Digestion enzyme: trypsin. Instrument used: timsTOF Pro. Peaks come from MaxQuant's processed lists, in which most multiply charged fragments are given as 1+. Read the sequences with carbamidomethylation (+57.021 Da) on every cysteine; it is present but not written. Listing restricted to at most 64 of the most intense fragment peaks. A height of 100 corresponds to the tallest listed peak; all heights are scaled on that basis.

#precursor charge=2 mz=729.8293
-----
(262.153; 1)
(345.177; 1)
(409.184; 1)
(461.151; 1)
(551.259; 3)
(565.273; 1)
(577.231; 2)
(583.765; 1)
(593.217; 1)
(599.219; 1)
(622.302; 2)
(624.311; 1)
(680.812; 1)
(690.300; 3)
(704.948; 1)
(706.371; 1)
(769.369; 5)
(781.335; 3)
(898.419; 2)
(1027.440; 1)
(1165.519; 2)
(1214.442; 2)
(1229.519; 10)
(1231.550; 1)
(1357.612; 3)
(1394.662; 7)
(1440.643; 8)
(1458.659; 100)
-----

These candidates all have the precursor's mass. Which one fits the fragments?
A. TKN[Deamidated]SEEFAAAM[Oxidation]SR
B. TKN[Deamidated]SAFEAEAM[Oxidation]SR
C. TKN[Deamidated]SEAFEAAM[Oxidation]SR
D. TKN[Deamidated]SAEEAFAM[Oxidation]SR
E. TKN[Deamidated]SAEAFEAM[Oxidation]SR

The answer is A. Ion types: b and y; matched: 11 for A, 6 for B, 8 for C, 6 for D and 6 for E.

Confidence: 0.99
Identified fragments: y2 262.153, b3 345.177, y3 409.184, y5 551.259, y6 622.302, b6 690.300, y7 769.369, y8 898.419, y9 1027.440, y11-CH4SO 1165.519, y11 1229.519, y12 1357.612, p 1458.659